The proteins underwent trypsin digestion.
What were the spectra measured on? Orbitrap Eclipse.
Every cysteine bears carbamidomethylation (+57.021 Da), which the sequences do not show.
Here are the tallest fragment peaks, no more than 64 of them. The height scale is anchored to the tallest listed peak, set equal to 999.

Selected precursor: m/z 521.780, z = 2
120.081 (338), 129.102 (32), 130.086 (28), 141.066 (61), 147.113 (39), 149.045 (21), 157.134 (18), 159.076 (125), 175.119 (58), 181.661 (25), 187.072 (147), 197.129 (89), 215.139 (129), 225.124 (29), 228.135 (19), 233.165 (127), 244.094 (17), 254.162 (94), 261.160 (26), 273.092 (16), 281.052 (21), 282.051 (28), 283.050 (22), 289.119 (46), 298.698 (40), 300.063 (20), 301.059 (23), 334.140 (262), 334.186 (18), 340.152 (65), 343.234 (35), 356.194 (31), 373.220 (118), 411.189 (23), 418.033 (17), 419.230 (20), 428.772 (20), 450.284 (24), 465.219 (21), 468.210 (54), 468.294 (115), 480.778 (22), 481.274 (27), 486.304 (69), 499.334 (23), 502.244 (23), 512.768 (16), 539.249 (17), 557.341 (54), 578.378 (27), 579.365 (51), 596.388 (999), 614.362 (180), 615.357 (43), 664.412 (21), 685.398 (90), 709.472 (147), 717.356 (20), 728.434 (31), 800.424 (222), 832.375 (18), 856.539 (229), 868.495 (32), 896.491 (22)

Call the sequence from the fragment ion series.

Converting the precursor at m/z 521.780 (2+) to neutral mass gives 1041.545 Da.

y ladder, read from the C-terminal end, beginning with water plus a proton (19.018):
y1 175.119: +156.101 = R
y3 373.220: +198.101 = maybe P + T; order not shown
y4 486.304: +113.084 = L/I
y5 557.341: +71.037 = A
y6 614.362: +57.021 = G
y7 685.398: +71.036 = A
y8 800.424: +115.026 = D
Beyond the last y ion, up to the whole peptide (MH+): 242.13 = maybe E + L/I, or K + N; order not shown

The steps fix [242.13 Da]DAGAL[198.101 Da]R, where a mass stands for residues that they leave open. Mass does not tell L from I, so L stands for either.

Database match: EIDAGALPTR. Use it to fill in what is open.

242.13 = EI (calculated 242.127)
198.101 = PT (calculated 198.100)
Calculated mass 1041.545 Da; observed 1041.545 Da.

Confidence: secure, 99%
Peaks accounted for: 175.119 -> y1 | 215.139 -> a2 | 225.124 -> b2-H2O | 244.094 -> internal-DAG | 340.152 -> b3-H2O | 356.194 -> y3-NH3 | 373.220 -> y3 | 411.189 -> b4-H2O | 468.210 -> b5-H2O | 468.294 -> y4-H2O | 486.304 -> y4 | 539.249 -> b6-H2O | 557.341 -> y5 | 614.362 -> y6 | 685.398 -> y7 | 800.424 -> y8 | 896.491 -> y9-NH3
Probably mixed in: GEFIPRPVK/2 at m/z 521.81, with 147.113 -> y1 | 187.072 -> b2 | 334.140 -> b3 | 343.234 -> y3 | 499.334 -> y4 | 596.388 -> y5 | 709.472 -> y6 | 856.539 -> y7